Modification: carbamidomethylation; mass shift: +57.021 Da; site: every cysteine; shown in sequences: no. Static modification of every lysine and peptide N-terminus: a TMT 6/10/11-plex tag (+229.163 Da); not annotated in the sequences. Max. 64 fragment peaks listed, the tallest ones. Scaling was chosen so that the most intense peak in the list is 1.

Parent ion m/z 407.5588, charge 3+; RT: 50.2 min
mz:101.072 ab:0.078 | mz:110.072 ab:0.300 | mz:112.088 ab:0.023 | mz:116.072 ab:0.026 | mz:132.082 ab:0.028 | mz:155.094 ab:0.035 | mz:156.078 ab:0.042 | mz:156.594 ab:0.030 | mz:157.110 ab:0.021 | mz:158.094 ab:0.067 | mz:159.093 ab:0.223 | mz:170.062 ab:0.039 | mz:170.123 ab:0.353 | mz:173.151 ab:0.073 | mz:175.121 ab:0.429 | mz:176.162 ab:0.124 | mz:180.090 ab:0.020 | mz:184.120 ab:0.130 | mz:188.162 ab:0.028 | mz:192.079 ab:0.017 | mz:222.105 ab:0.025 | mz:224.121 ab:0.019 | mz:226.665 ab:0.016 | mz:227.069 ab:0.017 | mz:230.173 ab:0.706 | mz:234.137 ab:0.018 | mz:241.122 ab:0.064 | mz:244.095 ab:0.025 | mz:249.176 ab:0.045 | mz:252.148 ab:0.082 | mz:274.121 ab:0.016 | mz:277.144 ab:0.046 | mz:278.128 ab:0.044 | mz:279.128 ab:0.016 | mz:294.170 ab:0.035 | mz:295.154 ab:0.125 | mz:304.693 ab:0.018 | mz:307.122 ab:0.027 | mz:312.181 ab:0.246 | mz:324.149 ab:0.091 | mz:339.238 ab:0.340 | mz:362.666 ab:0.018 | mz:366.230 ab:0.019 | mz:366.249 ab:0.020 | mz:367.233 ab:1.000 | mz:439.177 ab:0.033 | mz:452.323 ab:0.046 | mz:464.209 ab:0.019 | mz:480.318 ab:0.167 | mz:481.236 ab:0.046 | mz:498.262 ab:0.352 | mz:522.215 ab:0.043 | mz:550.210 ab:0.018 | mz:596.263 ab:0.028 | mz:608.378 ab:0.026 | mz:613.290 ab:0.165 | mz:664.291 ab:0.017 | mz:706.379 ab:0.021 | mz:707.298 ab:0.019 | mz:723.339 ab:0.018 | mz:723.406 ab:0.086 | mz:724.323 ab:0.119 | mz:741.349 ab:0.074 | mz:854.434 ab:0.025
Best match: HLQDWHR (confidence 0.99)
Calculated mass: 1219.6413 Da | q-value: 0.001 | Protein match: Acetyl-coenzyme A synthetase (acsA, B8FTY5) | Position in protein: 85-91 | Taxon: Desulfitobacterium hafniense | Neutral mass: 1219.655 Da | Stretches of unproven order: none
Ion assignments: {"Imm-Q": 101.07, "Imm-H": 110.07, "Imm-R-17": 112.09, "y2^2+": 156.59, "y1-18": 157.11, "y1-17": 158.09, "Imm-W": 159.09, "y1": 175.12, "b1^2+": 184.12, "whole tag": 230.17, "y3-17^2+": 241.12, "internal-QD": 244.10, "y2-18": 294.17, "y2-17": 295.15, "b3^2+": 304.69, "y2": 312.18, "internal-WH": 324.15, "a1": 339.24, "y5-17^2+": 362.67, "b1": 367.23, "internal-DWH": 439.18, "a2": 452.32, "b2": 480.32, "y3-17": 481.24, "y3": 498.26, "y4-17": 596.26, "b3": 608.38, "y4": 613.29, "b4-17": 706.38, "y5-18": 723.34, "b4": 723.41, "y5-17": 724.32, "y5": 741.35, "y6": 854.43}

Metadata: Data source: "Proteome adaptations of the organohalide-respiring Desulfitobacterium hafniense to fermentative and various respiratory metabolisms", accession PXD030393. The sample was obtained from Desulfitobacterium hafniense DCB-2. Conditions of this sample: strain: DCB-2; material: cells; extract: OFF-Gel peptide fraction; fraction: 10. Digest: trypsin. The peptide ions were fragmented by HCD; the mass spectrometer was Orbitrap Fusion Lumos.